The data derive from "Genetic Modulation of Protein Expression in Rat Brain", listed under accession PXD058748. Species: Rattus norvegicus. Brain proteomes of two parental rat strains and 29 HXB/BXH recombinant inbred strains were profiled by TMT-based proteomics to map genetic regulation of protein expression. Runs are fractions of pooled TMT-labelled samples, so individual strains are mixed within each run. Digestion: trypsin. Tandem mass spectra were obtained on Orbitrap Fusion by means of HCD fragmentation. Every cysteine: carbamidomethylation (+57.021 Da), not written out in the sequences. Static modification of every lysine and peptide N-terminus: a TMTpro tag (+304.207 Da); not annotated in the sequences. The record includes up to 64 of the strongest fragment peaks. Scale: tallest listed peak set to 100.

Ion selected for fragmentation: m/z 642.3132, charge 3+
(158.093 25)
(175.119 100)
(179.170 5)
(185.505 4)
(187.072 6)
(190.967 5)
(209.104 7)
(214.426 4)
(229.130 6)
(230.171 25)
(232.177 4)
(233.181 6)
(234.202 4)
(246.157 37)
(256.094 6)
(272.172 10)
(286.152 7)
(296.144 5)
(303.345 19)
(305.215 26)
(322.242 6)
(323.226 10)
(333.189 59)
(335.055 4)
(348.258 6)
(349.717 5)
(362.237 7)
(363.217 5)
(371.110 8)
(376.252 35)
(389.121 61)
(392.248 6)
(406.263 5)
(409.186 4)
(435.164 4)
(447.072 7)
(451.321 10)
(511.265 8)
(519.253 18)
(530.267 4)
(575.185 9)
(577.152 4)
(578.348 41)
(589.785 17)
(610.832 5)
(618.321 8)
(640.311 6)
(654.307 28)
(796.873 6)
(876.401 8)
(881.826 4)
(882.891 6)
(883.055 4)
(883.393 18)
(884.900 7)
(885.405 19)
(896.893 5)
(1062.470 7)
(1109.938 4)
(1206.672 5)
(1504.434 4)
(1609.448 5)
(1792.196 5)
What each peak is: 158.09 (y(1)-NH3), 175.12 (y(1)), 229.13 (y(2)-NH3), 246.16 (y(2)), 305.22 (tag ion), 333.19 (y(3)), 519.25 (y(5)), 589.79 (b(8)++), 618.32 (y(6)), 654.31 (b(9)++), 796.87 (b(12)++), 876.40 (y(8)), 1062.47 (y(10))
Rank 1: RESGEGEEEVADSAR, 99%
Modified residues: only the fixed ones; Elemental formula: C70[13C]7H126N22[15N]2O33; Theoretical neutral mass: 1923.9095 Da; Matched intensity: 43%; Backbone bonds with an ion: 8 of 14; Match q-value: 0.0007; Residues the ladder does not order: R1-E5, G6-E7, A11-D12